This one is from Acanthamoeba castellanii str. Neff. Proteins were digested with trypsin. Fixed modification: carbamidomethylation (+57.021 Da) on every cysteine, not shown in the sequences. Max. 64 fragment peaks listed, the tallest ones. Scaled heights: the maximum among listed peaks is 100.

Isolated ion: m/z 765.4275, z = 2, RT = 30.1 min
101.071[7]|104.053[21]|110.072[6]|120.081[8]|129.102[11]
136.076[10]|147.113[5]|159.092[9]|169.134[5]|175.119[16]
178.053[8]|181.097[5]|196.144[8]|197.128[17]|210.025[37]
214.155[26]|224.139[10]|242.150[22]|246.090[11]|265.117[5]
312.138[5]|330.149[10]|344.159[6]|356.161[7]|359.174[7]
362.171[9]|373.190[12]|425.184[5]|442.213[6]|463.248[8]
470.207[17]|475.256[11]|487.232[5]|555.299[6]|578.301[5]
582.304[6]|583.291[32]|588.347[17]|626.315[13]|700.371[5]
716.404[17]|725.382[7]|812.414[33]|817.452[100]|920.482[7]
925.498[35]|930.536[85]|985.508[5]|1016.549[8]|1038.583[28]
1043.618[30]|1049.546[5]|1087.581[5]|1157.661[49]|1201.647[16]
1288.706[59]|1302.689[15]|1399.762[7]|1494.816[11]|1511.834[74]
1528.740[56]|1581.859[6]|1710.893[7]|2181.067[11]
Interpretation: QLMNLITQSQVVR
Probability: 99%
Runners-up: n/a
Modified residues: none | Mass error: +0.6 ppm | Bonds covered: 8 of 12
Peaks accounted for:
101.071[7] a_1|104.053[21] imm. M|110.072[6] none|120.081[8] none|129.102[11] none
136.076[10] none|147.113[5] none|159.092[9] none|169.134[5] none|175.119[16] y_1
178.053[8] none|181.097[5] none|196.144[8] none|197.128[17] none|210.025[37] none
214.155[26] a_2|224.139[10] b_2-18|242.150[22] b_2|246.090[11] int(MN)|265.117[5] none
312.138[5] none|330.149[10] none|344.159[6] none|356.161[7] b_3-17|359.174[7] int(LMN)
362.171[9] none|373.190[12] b_3|425.184[5] none|442.213[6] none|463.248[8] none
470.207[17] b_4-17|475.256[11] none|487.232[5] b_4|555.299[6] none|578.301[5] none
582.304[6] b_5-18|583.291[32] b_5-17|588.347[17] y_5|626.315[13] none|700.371[5] none
716.404[17] y_6|725.382[7] none|812.414[33] none|817.452[100] y_7|920.482[7] none
925.498[35] none|930.536[85] y_8|985.508[5] none|1016.549[8] none|1038.583[28] none
1043.618[30] y_9|1049.546[5] none|1087.581[5] none|1157.661[49] y_10|1201.647[16] none
1288.706[59] y_11|1302.689[15] none|1399.762[7] none|1494.816[11] none|1511.834[74] none
1528.740[56] none|1581.859[6] none|1710.893[7] none|2181.067[11] none
Another precursor seems to contribute: MPTYLISVYGTSAK, 2+, precursor 765.90. Ions: 147.113 (y_1), 330.149 (b_3), 463.248 (y_5), 626.315 (y_6), 725.382 (y_7), 812.414 (y_8), 925.498 (y_9), 1038.583 (y_10), 1201.647 (y_11), 1302.689 (y_12)